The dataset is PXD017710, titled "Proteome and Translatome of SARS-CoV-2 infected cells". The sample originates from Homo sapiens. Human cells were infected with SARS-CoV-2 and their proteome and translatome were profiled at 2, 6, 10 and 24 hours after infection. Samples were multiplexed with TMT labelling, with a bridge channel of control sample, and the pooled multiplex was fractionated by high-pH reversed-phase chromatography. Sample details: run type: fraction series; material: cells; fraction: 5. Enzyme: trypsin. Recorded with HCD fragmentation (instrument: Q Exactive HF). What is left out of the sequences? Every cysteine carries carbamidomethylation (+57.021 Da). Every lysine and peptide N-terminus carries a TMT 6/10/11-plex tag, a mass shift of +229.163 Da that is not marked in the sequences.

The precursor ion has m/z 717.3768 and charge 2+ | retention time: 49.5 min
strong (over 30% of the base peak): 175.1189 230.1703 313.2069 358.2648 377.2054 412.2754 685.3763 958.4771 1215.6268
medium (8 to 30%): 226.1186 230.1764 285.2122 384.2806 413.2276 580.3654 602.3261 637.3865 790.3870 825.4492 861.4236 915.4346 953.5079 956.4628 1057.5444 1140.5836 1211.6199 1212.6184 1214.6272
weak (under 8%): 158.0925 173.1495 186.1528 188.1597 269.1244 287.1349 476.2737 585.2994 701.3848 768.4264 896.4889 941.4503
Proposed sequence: M(+15.99)VPAGMGAGLER, probability 99%
Modifications: oxidation on M1; Theoretical neutral mass: 1432.7369 Da; Share of listed intensity explained: 60%; Backbone bonds with an ion: 7 of 11; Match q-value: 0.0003; Protein: Heterogeneous nuclear ribonucleoprotein M (HNRNPM, P52272); Protein's organism: Homo sapiens; Precursor neutral mass: 1432.739 Da
Marked peaks: 158.0925 is y(1)-NH3, 175.1189 is y(1), 226.1186 is int(PAG), 230.1703 is cleaved tag, 287.1349 is y(2)-NH3, 377.2054 is b(1), 412.2754 is b(2)-CH4SO, 476.2737 is b(2), 580.3654 is b(4)-CH4SO, 585.2994 is y(6)-NH3, 602.3261 is y(6), 637.3865 is b(5)-CH4SO, 685.3763 is prec-CH4SO 2+, 701.3848 is b(5), 768.4264 is b(6)-CH4SO, 790.3870 is y(8), 825.4492 is b(7)-CH4SO, 861.4236 is y(9), 896.4889 is b(8)-CH4SO, 941.4503 is y(10)-NH3, 953.5079 is b(9)-CH4SO, 958.4771 is y(10), 1057.5444 is y(11)